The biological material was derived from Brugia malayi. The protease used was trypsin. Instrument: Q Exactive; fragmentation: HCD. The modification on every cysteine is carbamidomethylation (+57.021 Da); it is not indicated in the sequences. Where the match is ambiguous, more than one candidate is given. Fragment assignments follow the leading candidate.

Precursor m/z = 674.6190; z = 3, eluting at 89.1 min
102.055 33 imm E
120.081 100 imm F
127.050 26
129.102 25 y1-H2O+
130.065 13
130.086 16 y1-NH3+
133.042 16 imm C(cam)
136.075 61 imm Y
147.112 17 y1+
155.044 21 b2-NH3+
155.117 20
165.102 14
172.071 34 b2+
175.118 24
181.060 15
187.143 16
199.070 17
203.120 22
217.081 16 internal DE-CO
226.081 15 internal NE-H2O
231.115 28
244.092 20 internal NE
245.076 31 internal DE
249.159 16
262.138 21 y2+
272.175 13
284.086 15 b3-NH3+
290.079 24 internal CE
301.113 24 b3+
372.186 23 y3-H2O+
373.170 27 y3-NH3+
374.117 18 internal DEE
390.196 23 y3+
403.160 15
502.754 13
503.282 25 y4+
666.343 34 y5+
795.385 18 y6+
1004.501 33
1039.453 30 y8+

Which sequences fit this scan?
  GNEFFCEVDEEYIQDK 0.99

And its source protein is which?
Casein kinase II subunit beta (Bm1_48865, A8QBV5), residues 55 to 70 (shared; other genes: 1).

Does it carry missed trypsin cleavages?
None present.

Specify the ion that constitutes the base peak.
The signal at m/z 120.081 corresponds to imm F, namely the immonium ion of phenylalanine.